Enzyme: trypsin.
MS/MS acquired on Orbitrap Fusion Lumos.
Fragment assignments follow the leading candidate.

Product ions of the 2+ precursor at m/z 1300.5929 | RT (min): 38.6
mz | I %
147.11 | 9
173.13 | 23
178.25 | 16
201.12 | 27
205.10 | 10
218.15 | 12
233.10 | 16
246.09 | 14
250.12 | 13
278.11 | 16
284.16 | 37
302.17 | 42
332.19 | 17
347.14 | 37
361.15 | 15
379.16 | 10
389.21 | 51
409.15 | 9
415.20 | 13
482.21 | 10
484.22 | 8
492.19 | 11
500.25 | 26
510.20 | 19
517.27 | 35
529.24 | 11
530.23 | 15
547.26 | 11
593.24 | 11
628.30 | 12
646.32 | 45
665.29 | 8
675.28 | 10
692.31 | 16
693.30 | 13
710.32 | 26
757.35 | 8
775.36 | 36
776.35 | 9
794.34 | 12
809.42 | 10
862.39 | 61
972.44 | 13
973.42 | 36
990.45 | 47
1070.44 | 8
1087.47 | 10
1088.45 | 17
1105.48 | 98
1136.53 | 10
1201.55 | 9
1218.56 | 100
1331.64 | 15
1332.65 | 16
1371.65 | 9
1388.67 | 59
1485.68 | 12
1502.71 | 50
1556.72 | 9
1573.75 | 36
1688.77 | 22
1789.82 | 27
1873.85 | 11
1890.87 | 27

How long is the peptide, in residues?
It contains 24 residues.

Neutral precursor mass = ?
Applying (m/z − 1.00728) × 2 yields 2599.171 Da.

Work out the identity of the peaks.
147.11 → y1 +K
218.15 → y2 +A
332.19 → y3 +N
389.21 → y4 +G
517.27 → y5 +Q
646.32 → y6 +E
775.36 → y7 +E
862.39 → y8 +S
990.45 → y9 +Q
1105.48 → y10 +D
1218.56 → y11 +I
1331.64 → y12 +I
1388.67 → y13 +G
1502.71 → y14 +N
1573.75 → y15 +A
1688.77 → y16 +D
1789.82 → y17 +T
1890.87 → y18 +T
201.12 → b2 +TV
302.17 → b3 +T
547.26 → b5 +MN
710.32 → b6 +Y
500.25 → y5-NH3
628.30 → y6-H2O
757.35 → y7-H2O
972.44 → y9-H2O
973.42 → y9-NH3
1087.47 → y10-H2O
1088.45 → y10-NH3
1371.65 → y13-NH3
1485.68 → y14-NH3
1556.72 → y15-NH3
1873.85 → y18-NH3
284.16 → b3-H2O
415.20 → b4-H2O
529.24 → b5-H2O
530.23 → b5-NH3
692.31 → b6-H2O
693.30 → b6-NH3
794.34 → b7-NH3
173.13 → a2
205.10 → int. TM-CO
233.10 → int. TM
246.09 → int. MN
250.12 → int. NY-CO
278.11 → int. NY
347.14 → int. TMN
361.15 → int. NYT-H2O
379.16 → int. NYT
409.15 → int. MNY
510.20 → int. TMNY
1332.65 → y12 M+1

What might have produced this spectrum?
TVTMNYTTDANGIIDQSEEQGNAK (0.99)

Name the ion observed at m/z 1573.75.
The peak at m/z 1573.75 is assigned to y15, which represents the last 15 residues (ANGIIDQSEEQGNAK), charge 1+.

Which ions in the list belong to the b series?
b2, b3, b5 and b6.